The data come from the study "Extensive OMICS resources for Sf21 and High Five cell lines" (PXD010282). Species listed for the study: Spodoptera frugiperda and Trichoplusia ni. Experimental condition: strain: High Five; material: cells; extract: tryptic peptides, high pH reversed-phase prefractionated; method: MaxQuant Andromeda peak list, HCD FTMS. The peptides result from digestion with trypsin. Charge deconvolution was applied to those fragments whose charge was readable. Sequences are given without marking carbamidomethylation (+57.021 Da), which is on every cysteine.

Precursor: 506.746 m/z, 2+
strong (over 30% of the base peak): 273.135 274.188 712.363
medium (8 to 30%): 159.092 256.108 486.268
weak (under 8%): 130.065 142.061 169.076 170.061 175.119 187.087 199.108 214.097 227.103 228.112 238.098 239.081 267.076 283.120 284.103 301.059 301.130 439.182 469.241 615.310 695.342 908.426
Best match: NWPEPDVR
Match probability: 0.98
Modifications: none
Calculated mass: 1011.4774 Da
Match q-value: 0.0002
Stretches of unproven order: N1-W2, P5-D6
Annotation:
159.092,immonium W
175.119,y1
199.108,int PE-CO
227.103,int PE
273.135,a2
274.188,y2
283.120,b2-H2O
284.103,b2-NH3
301.130,b2
439.182,int PEPD
469.241,y4-NH3
486.268,y4
615.310,y5
695.342,y6-NH3
712.363,y6